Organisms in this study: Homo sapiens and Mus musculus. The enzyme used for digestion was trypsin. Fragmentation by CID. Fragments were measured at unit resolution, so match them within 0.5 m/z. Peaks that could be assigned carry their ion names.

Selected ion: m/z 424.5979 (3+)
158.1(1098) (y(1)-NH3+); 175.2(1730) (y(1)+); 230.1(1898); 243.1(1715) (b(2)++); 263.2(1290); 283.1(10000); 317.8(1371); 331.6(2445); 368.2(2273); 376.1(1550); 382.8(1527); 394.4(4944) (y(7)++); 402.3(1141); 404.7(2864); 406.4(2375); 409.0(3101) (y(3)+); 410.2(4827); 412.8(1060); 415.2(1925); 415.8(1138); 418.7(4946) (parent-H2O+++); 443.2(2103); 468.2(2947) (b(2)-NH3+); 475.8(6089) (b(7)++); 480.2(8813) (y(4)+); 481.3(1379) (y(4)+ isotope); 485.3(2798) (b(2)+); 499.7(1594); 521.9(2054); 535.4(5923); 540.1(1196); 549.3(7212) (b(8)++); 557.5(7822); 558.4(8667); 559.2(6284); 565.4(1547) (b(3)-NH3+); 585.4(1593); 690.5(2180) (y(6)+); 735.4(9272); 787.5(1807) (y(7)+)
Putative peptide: [TMT6plex]-VRPPLASFR [0.99]
Elemental formula: C56[13C]4H99N16[15N]O13
Theoretical neutral mass: 1270.7713 Da
Mass error: +0.5 ppm
Matched intensity: 38%
Neutral mass: 1270.772 Da